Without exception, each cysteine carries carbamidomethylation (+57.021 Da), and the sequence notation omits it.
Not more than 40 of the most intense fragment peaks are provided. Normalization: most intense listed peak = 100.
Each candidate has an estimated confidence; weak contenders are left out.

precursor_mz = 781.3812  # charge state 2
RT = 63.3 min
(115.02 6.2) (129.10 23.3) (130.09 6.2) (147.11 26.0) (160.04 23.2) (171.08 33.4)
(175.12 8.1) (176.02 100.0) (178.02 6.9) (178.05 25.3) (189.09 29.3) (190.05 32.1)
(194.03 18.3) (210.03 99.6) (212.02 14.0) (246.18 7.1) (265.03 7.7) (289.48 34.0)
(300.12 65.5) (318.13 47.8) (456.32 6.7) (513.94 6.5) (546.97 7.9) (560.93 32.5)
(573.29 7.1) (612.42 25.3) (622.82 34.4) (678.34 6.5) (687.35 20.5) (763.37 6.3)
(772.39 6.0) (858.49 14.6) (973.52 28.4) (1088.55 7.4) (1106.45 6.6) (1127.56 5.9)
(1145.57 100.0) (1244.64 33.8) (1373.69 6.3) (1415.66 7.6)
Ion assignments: 147.11 -> y_1 +K; 246.18 -> y_2 +V; 456.32 -> y_4 +PL; 612.42 -> y_5 +R; 858.49 -> y_7 +MD; 973.52 -> y_8 +D; 1088.55 -> y_9 +D; 1145.57 -> y_10 +G; 573.29 -> y_10^2+; 1244.64 -> y_11 +V; 622.82 -> y_11^2+; 1373.69 -> y_12 +E; 687.35 -> y_12^2+; 189.09 -> b_2 +ST; 318.13 -> b_3 +E; 1106.45 -> b_10; 1415.66 -> b_13 +PLV; 129.10 -> y_1-H2O; 130.09 -> y_1-NH3; 1127.56 -> y_10-H2O; 678.34 -> y_12-H2O^2+; 171.08 -> b_2-H2O; 300.12 -> b_3-H2O; 772.39 -> precursor-H2O^2+
Matches:
* STEVGDDMDRPLVK (99%)
Mods: none
Elemental formula: C64H108N18O25S
Monoisotopic mass: 1560.7454 Da
Mass error: +1.6 ppm
Bonds covered: 10 of 13
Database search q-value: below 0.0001
Order taken from the database: S1-T2, M8-D9, P11-L12

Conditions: The protease here was trypsin. MS instrument: Q Exactive.